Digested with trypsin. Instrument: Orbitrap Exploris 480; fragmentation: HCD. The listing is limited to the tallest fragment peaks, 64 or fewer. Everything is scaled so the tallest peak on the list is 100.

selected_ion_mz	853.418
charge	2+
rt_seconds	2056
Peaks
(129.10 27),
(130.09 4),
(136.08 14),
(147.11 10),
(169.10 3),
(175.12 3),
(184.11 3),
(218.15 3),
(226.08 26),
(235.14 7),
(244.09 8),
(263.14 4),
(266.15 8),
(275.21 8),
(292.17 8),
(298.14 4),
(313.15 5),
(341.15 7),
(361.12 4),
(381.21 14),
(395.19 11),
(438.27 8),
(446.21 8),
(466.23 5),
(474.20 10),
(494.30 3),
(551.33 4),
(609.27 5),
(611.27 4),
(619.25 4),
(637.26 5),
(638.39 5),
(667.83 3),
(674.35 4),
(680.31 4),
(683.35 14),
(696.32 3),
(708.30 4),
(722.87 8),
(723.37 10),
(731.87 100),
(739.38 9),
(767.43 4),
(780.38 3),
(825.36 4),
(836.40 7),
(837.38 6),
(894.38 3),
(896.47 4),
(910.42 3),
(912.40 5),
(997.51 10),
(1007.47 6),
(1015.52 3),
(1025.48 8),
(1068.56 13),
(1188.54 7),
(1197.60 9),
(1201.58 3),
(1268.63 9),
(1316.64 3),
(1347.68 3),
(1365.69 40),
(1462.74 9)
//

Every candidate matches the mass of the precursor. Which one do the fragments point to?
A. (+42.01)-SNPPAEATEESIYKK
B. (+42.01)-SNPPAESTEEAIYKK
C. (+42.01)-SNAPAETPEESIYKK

The answer is (+42.01)-SNPPAEATEESIYKK, option A. Number of matched b and y ions: 16 for A, 12 for B and 9 for C.

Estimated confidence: 0.99
Ions assigned:
y1-H2O	129.10
y1-NH3	130.09
Imm-Y	136.08
y1	147.11
int PA	169.10
b2-H2O	226.08
b2	244.09
int PPA	266.15
y2	275.21
int YK	292.17
int PAE	298.14
a3	313.15
b3	341.15
int PPAE	395.19
y3	438.27
int PPAEA	466.23
y5	638.39
y12++	683.35
y13-H2O++	722.87
y13-H2O++ isotope	723.37
y13++	731.87
y6	767.43
y14-NH3++	780.38
y7	896.47
y8	997.51
y9	1068.56
y10	1197.60
y11	1268.63
y12-H2O	1347.68
y12	1365.69
y13	1462.74